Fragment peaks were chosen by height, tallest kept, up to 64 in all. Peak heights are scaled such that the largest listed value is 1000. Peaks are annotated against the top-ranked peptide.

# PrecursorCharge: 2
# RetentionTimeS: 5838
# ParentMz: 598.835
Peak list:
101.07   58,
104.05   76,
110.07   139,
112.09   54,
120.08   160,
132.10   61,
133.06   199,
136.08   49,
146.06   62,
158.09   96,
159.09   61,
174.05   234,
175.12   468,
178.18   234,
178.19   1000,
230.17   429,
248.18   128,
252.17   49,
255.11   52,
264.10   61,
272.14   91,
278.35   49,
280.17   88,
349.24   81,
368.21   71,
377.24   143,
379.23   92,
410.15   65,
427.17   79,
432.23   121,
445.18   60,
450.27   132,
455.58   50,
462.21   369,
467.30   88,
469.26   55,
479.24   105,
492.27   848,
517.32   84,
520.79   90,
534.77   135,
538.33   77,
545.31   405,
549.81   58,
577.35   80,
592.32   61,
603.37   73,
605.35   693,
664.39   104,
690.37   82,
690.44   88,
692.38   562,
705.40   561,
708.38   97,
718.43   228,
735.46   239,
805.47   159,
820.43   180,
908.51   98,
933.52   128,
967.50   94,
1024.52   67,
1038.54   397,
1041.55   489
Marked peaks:
mz,ion
175.12,y1
479.24,y3
592.32,y4
705.40,y5
820.43,y6
377.24,b1
492.27,b2
605.35,b3
718.43,b4
908.51,b5
158.09,y1-NH3
272.14,y2-NH3
462.21,y3-NH3
349.24,a1
577.35,a3
690.44,a4
112.09,immonium R-NH3
120.08,immonium F
159.09,immonium W
230.17,tag ion
Candidates, best first:
1. (tmt)-FDLIW(kyn)NR, probability 0.90
Modifications: a TMT 6/10/11-plex tag on the N-terminus and oxidation to kynurenine on W5
Formula: C53[13C]4H86N13[15N]O14
Explained intensity: 42%
Cleavages seen: 6 of 6
From protein: ATP synthase mitochondrial F1 complex assembly factor 1 (ATPAF1, Q5TC12)
Species: Homo sapiens
Observed mass: 1195.655 Da

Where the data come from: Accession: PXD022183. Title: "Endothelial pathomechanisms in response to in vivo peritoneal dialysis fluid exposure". The sample material stems from Homo sapiens. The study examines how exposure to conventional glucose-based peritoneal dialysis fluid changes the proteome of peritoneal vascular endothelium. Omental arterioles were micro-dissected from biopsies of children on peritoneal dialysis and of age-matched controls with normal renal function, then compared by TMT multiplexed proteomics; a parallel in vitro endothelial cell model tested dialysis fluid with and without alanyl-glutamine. The protease used was trypsin. MS/MS on Q Exactive, fragmentation by HCD.